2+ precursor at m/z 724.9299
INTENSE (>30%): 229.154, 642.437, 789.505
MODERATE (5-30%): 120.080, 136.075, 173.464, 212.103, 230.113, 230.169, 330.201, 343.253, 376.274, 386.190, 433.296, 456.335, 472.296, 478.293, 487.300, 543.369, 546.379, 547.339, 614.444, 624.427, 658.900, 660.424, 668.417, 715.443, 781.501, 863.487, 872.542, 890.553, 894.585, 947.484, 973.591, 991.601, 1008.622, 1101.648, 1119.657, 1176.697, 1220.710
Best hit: [+229.1629]-LLSVFTTQTPL (very strong)
Bonds covered: 9 of 10
From protein: GST N-terminal domain-containing protein (CTHT_0051910, G0SDI5)
Organism: Chaetomium thermophilum
Termini: one end was not made by the enzyme
Peak labels:
m/z 229.154: y2
m/z 330.201: y3
m/z 343.253: b1
m/z 456.335: b2
m/z 543.369: b3
m/z 642.437: b4
m/z 789.505: b5
m/z 890.553: b6
m/z 991.601: b7
m/z 1119.657: b8
m/z 1220.710: b9
m/z 624.427: b4-H2O
m/z 872.542: b6-H2O
m/z 973.591: b7-H2O
m/z 1101.648: b8-H2O
m/z 614.444: a4
m/z 212.103: internal-TQ-H2O
m/z 230.113: internal-TQ
m/z 120.080: imm F
m/z 230.169: intact tag

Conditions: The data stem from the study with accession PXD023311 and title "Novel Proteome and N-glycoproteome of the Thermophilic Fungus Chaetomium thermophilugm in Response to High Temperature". Species sampled: Thermochaetoides thermophila. Sample conditions: strain: CGMCC 3.17990; material: mycelium; medium: CCM medium; time: 3 days growth; temperature: 30, 50 and 55 °C mixed in one TMT set; fraction: 13. Digest: trypsin. Fragmentation: HCD; instrument: Q Exactive Plus.